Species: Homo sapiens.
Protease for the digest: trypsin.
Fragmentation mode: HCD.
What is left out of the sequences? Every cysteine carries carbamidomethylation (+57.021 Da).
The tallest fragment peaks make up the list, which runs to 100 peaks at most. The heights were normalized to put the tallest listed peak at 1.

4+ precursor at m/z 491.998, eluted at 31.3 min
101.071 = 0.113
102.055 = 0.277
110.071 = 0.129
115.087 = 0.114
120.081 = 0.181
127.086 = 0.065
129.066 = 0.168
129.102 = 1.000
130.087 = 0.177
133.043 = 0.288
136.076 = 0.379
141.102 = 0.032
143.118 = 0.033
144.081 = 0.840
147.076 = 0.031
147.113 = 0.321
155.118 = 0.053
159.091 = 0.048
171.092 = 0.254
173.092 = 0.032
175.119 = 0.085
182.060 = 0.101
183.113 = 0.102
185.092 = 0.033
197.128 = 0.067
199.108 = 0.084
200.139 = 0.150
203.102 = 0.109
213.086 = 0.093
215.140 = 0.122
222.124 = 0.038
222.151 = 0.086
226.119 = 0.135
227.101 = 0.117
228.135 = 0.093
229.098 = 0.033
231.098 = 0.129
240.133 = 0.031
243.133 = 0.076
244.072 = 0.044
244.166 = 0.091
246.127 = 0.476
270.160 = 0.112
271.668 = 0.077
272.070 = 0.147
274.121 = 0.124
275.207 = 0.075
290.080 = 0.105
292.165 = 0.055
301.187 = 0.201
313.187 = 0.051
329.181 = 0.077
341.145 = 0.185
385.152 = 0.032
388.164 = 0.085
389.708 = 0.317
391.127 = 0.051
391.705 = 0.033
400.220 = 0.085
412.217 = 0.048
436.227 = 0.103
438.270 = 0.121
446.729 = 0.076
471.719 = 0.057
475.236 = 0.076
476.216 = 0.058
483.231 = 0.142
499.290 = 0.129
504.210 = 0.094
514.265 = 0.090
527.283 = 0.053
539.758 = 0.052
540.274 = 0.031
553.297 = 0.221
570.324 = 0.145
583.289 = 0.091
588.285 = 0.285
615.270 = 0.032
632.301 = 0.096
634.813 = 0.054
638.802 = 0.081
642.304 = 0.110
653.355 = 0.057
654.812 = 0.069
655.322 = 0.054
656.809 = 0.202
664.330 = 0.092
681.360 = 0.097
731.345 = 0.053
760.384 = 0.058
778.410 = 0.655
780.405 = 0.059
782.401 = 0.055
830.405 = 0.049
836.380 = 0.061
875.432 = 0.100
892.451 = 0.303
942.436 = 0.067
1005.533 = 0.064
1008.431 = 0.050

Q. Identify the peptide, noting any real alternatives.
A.
  AKELGATECINPQDYKK (confidence 0.99)

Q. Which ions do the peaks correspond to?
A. 101.071 Q immonium; 102.055 E immonium; 129.102 y1-H2O+; 130.087 y1-NH3+; 133.043 C(cam) immonium; 136.076 Y immonium; 147.113 y1+; 183.113 b2-NH3+; 200.139 b2+; 275.207 y2+; 301.187 a3+; 329.181 b3+; 341.145 internal PQD; 388.164 internal CIN; 389.708 y6++; 391.127 internal TEC; 391.705 b8-H2O++; 438.270 y3+; 446.729 y7++; 471.719 b9-H2O++; 499.290 b5+; 504.210 internal TECI; 553.297 y4+; 570.324 b6+; 583.289 y9++; 632.301 internal PQDYK; 638.802 y10-H2O++; 653.355 b7-H2O+; 664.330 y5-NH3+; 681.360 y5+; 778.410 y6+; 782.401 b8-H2O+; 875.432 y7-NH3+; 892.451 y7+; 942.436 b9-H2O+; 1005.533 y8+

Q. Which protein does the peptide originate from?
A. Alcohol dehydrogenase 1A (ADH1A, P07327), residues 233 to 249 (not unique: other genes encoding it, 2).

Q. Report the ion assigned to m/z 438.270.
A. m/z 438.270 is y3+: the last 3 residues (YKK), charge 1+.

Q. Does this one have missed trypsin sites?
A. 2, on the C-terminal side of K2 and K16.

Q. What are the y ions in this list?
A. y1, y2, y3, y4, y5, y6, y7, y8 and y9.